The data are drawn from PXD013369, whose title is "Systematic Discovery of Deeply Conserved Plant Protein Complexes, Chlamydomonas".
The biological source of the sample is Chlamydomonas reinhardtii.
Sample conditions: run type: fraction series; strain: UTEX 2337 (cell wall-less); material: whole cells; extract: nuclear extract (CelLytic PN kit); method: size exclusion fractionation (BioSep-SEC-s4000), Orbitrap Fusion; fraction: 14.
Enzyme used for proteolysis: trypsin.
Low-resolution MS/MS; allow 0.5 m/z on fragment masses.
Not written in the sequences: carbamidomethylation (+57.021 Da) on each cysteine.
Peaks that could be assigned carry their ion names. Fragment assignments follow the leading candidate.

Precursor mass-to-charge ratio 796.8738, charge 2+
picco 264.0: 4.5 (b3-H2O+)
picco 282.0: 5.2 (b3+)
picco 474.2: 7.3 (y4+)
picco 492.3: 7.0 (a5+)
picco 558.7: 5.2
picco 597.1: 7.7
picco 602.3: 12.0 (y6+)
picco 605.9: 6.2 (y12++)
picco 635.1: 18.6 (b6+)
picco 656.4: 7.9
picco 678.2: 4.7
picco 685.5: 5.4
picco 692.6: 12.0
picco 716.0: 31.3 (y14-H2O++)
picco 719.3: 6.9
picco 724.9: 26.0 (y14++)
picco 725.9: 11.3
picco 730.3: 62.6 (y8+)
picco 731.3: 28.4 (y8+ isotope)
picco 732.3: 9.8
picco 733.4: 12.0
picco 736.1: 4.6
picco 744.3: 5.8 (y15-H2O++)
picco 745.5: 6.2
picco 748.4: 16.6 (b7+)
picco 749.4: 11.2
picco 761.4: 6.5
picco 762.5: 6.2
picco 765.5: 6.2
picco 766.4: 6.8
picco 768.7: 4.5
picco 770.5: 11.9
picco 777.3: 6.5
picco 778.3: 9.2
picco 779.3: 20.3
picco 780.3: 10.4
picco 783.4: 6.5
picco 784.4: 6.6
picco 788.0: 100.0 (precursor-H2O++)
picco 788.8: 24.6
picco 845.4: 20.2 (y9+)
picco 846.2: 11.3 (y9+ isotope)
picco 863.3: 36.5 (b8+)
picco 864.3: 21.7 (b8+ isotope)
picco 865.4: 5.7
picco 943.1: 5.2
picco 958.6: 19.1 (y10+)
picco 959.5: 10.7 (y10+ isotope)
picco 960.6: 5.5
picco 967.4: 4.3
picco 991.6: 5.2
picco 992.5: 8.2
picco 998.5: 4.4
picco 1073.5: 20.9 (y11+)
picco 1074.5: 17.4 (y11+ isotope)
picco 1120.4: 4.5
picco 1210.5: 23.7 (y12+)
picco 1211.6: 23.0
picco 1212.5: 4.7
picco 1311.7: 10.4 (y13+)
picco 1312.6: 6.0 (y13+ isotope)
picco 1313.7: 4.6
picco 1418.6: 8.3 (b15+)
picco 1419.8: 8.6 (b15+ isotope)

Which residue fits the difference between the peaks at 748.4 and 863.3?
The interval measures 114.9 and matches aspartate (D), residue mass 115.0.

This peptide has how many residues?
It contains 16 residues.

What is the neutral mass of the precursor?
M = (m/z − 1.00728) × 2 = 1591.733 Da.

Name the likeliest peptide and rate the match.
SGHTHDLDGAGALADR
P(correct): 99%

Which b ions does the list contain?
b3, b6, b7, b8 and b15.